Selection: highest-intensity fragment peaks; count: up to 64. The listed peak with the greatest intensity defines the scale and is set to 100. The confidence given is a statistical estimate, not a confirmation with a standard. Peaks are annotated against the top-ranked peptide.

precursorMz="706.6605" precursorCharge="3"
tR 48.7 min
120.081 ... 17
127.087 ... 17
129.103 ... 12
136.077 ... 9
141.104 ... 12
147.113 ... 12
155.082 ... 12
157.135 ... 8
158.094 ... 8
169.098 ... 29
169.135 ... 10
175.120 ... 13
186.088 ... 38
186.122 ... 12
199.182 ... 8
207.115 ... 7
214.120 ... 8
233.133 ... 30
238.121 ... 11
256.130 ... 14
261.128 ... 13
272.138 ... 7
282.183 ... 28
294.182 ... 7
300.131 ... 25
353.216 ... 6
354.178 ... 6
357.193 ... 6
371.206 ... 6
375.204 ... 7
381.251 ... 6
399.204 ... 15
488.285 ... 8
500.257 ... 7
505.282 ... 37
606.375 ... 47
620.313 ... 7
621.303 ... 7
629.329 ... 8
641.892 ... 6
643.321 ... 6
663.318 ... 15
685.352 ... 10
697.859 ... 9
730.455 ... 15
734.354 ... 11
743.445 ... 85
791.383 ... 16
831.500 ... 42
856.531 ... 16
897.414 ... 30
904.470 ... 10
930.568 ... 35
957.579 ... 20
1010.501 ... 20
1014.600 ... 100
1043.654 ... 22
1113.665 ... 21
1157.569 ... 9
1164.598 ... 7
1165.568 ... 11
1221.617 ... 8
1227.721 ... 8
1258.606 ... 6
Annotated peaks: 233.13: a2, 120.08: immonium F, 791.38: y6, 399.20: y3, 663.32: y5, 175.12: y1, 261.13: b2, 904.47: y7, 136.08: immonium Y, 1221.62: y10, 158.09: y1-NH3, 500.26: y4, 1164.60: y9
ID: M[Oxidation]LSFEGDTGPYLQYTHSR (confidence 0.99)
Molecular formula: C93H136N24O31S
Theoretical neutral mass: 2116.9524 Da
Precursor error: +3.4 ppm
Share of listed intensity explained: 16%
Bond coverage: 9 of 17
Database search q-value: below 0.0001
From protein: Arginine--tRNA ligase, mitochondrial (MSR1, P38714)
Organism: Saccharomyces cerevisiae
Measured neutral mass: 2116.960 Da
Probably co-isolated: GPTFIYNDPNFK (2+, m/z 706.85): 147.11: y1, 155.08: b2, 256.13: b3, 294.18: y2, 505.28: y4, 734.35: y6, 897.41: y7, 1010.50: y8, 1157.57: y9

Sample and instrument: Species: Saccharomyces cerevisiae. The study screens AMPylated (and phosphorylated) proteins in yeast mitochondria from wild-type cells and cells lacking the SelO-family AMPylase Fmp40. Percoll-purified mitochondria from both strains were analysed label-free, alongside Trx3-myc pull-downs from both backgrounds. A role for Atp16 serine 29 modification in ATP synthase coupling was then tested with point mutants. Conditions of this sample: material: mitochondria; genotype: wild type; method: Orbitrap Exploris 480, DDA positive mode. The digestion used trypsin. The spectra were recorded with HCD fragmentation.